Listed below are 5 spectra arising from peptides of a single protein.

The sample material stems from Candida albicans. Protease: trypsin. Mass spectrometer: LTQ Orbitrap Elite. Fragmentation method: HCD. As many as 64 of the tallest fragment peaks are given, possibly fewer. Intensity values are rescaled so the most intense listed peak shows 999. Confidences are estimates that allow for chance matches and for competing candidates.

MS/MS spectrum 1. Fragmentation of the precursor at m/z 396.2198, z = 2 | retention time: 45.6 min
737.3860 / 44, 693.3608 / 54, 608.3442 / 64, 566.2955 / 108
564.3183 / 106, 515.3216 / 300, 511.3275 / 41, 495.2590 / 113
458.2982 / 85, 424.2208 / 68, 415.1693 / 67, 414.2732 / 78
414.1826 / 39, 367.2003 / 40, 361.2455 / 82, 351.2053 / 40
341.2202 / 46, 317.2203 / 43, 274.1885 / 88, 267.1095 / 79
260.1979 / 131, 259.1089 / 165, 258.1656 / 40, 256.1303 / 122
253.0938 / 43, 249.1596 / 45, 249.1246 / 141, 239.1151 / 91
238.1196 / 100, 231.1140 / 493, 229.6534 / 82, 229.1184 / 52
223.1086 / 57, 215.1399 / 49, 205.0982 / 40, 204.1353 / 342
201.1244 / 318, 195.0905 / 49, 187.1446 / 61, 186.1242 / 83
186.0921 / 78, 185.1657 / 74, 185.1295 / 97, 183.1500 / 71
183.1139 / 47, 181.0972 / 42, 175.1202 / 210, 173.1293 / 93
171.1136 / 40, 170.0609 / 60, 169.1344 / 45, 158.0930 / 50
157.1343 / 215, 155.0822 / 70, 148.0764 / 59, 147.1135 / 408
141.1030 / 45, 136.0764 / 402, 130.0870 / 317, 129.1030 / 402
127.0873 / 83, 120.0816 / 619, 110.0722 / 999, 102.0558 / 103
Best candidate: EFGPTIK
Certainty: 0.99
Annotated peaks: 147.1135: y1 | 260.1979: y2 | 361.2455: y3 | 458.2982: y4 | 229.6534: y4^2 | 515.3216: y5 | 258.1656: y5^2 | 129.1030: y1-18 | 130.0870: y1-17 | 249.1596: y5-18^2 | 259.1089: b2-18 | 102.0558: a1 | 249.1246: a2 | 238.1196: int(GPT-18) | 256.1303: int(GPT) | 120.0816: imm F

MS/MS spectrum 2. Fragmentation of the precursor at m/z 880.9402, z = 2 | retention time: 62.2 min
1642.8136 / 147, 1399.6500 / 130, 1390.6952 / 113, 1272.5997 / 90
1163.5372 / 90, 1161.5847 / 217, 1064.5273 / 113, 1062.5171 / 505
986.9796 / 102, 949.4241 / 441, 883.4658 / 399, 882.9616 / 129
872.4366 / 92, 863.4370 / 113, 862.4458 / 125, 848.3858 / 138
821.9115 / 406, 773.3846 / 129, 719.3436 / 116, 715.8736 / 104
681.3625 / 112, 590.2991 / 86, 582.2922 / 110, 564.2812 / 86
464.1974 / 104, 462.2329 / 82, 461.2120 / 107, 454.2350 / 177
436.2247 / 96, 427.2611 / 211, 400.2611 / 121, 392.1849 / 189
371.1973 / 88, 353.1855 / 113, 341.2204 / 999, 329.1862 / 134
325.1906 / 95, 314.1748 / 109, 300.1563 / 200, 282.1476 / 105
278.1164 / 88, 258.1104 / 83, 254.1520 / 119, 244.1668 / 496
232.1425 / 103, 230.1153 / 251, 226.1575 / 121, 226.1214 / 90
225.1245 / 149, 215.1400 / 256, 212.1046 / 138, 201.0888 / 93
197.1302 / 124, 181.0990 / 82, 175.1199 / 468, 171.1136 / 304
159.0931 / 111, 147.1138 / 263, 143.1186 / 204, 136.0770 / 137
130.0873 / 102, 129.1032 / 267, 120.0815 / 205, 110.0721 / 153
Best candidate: ELGATQVITEEQNNSK
Certainty: 0.99
Annotated peaks: 147.1138: y1 | 462.2329: y4 | 590.2991: y5 | 719.3436: y6 | 848.3858: y7 | 949.4241: y8 | 1062.5171: y9 | 1161.5847: y10 | 1390.6952: y12 | 300.1563: b3 | 371.1973: b4 | 129.1032: y1-18 | 130.0873: y1-17 | 1272.5997: y11-17 | 225.1245: b2-18 | 282.1476: b3-18 | 353.1855: b4-18 | 454.2350: b5-18 | 582.2922: b6-18 | 681.3625: b7-18 | 215.1400: a2 | 872.4366: p-17^2 | 212.1046: int(GAT-18) | 230.1153: int(GAT) | 329.1862: int(TQV) | 341.2204: int(QVI)

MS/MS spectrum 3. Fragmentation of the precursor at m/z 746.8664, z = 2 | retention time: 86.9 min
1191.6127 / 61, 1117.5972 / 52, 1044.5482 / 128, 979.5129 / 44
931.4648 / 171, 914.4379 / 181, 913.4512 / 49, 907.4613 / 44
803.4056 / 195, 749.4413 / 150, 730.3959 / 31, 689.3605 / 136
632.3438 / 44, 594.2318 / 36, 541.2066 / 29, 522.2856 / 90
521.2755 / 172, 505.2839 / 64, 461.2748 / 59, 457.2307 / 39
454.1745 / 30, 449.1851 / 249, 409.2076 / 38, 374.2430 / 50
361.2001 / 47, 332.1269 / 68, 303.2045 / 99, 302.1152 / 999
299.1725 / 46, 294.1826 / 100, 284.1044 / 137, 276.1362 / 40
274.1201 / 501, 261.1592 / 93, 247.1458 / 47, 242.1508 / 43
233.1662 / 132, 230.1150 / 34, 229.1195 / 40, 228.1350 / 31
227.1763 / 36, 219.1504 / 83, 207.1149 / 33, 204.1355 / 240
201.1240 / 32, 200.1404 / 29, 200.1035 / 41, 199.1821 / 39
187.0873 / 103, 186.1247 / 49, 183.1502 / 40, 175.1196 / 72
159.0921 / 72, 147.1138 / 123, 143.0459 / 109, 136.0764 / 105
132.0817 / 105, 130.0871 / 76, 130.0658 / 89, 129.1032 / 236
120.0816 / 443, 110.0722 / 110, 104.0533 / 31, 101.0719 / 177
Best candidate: DWFIQNGGNSAVGK
Certainty: 0.99
Annotated peaks: 147.1138: y1 | 204.1355: y2 | 303.2045: y3 | 374.2430: y4 | 461.2748: y5 | 632.3438: y7 | 689.3605: y8 | 803.4056: y9 | 931.4648: y10 | 1044.5482: y11 | 1191.6127: y12 | 302.1152: b2 | 449.1851: b3 | 129.1032: y1-18 | 130.0871: y1-17 | 186.1247: y2-18 | 913.4512: y10-18 | 914.4379: y10-17 | 457.2307: y10-18^2 | 284.1044: b2-18 | 274.1201: a2 | 228.1350: int(AVG) | 233.1662: int(FI-28) | 242.1508: int(IQ) | 261.1592: int(FI) | 101.0719: imm Q | 120.0816: imm F | 159.0921: imm W

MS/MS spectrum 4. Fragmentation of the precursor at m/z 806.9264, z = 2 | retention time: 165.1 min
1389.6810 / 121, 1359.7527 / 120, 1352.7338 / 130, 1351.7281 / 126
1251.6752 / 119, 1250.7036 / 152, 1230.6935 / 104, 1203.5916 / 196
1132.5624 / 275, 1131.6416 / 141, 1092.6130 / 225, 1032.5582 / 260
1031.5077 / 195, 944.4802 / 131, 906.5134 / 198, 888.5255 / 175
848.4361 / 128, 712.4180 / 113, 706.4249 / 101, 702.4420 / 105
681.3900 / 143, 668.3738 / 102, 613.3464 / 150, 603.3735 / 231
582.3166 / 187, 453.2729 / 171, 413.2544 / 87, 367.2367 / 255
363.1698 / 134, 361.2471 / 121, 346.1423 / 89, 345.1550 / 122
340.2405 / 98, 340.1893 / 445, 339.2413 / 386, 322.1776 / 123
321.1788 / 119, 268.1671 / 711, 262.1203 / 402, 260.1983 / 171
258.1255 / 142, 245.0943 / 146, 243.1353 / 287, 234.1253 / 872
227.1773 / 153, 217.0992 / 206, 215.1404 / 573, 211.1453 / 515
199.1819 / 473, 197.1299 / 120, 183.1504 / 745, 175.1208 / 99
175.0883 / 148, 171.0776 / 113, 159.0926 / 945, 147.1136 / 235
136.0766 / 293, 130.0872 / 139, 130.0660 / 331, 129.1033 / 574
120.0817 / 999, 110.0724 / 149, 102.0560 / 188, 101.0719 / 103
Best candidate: NFTSAGFWVTELLK
Certainty: 0.99
Annotated peaks: 147.1136: y1 | 260.1983: y2 | 603.3735: y5 | 702.4420: y6 | 888.5255: y7 | 1092.6130: y9 | 1351.7281: y12 | 262.1203: b2 | 363.1698: b3 | 129.1033: y1-18 | 130.0872: y1-17 | 245.0943: b2-17 | 345.1550: b3-18 | 346.1423: b3-17 | 234.1253: a2 | 102.0560: imm E | 120.0817: imm F | 159.0926: imm W | 1352.7338: y12 13C
Probably mixed in: ELPLGVPLEIEVVAIEKDDTKL [z=3] - 243.1353: b2 | 340.1893: b3 | 361.2471: y3 | 453.2729: b4 | 848.4361: y7 | 1032.5582: y9 | 1230.6935: y11

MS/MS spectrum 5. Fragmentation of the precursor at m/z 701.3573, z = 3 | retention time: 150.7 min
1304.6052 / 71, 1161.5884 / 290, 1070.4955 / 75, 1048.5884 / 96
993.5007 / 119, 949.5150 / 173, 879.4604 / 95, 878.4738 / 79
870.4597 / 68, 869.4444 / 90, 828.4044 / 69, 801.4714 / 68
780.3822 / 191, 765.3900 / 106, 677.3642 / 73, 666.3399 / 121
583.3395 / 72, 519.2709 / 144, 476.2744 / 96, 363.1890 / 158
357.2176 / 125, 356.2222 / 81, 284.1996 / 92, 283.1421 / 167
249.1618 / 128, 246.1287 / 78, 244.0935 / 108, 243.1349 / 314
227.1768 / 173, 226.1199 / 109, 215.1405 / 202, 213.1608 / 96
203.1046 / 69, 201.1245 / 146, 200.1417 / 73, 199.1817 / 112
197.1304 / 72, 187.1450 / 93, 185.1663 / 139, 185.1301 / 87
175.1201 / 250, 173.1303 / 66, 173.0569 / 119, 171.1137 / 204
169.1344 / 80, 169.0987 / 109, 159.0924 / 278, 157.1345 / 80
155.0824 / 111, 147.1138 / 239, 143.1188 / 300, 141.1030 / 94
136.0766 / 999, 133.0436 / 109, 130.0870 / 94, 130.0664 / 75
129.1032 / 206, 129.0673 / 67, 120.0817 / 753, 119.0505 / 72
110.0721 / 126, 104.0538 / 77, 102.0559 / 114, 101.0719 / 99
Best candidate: GLEAGDWVIPANVNFGTWR
Certainty: 0.99
Annotated peaks: 175.1201: y1 | 519.2709: y4 | 666.3399: y5 | 780.3822: y6 | 879.4604: y7 | 993.5007: y8 | 1161.5884: y10 | 171.1137: b2 | 143.1188: a2 | 244.0935: int(AGD) | 283.1421: int(PAN) | 102.0559: imm E | 120.0817: imm F | 159.0924: imm W

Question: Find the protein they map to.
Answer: enoyl-[acyl-carrier-protein] reductase (ETR1, A0A1D8PIW1).

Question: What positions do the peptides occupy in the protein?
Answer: GLEAGDWVIPANVNFGTWR (93-111), DWFIQNGGNSAVGK (169-182), ELGATQVITEEQNNSK (214-229), EFGPTIK (230-236), NFTSAGFWVTELLK (293-306).

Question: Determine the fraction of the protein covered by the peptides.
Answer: Of 364 residues, they cover 70 (19%).